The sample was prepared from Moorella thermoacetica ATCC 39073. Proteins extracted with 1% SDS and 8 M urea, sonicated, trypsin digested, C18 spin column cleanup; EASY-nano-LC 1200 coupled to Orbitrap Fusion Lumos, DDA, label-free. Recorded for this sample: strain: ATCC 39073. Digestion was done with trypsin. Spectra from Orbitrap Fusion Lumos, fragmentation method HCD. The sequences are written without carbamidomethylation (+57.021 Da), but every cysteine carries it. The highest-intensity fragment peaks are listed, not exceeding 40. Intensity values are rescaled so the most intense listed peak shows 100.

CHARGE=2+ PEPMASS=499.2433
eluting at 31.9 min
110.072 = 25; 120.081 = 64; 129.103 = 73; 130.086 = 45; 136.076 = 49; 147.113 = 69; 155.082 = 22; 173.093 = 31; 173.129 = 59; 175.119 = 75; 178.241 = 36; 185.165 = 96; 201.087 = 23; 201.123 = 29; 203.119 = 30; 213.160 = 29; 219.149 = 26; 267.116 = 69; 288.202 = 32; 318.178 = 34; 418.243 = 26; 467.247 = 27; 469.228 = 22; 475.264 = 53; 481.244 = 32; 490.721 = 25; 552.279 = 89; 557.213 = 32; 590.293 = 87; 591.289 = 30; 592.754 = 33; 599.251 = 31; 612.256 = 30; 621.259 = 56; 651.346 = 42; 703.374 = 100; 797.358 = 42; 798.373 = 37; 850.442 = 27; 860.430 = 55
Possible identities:
1. M[Oxidation]FLDQATR	99%
Modifications: oxidation on M1 | Chemical formula: C42H68N12O14S | Share of listed intensity explained: 28% | Backbone bonds with an ion: 5 of 7 | Observed mass: 996.472 Da
Fragment ions: y6 (703.37), y5 (590.29), y1 (175.12), a2 (267.12), F immonium (120.08), y4 (475.26), y7 (850.44), prec-CH4SO++ (467.25)
Further peaks fit a co-eluting peptide: EAFVAYNGK (2+, m/z 499.75): y1 (147.11), b2 (201.09), y3 (318.18), y4 (481.24), y5 (552.28), y6 (651.35)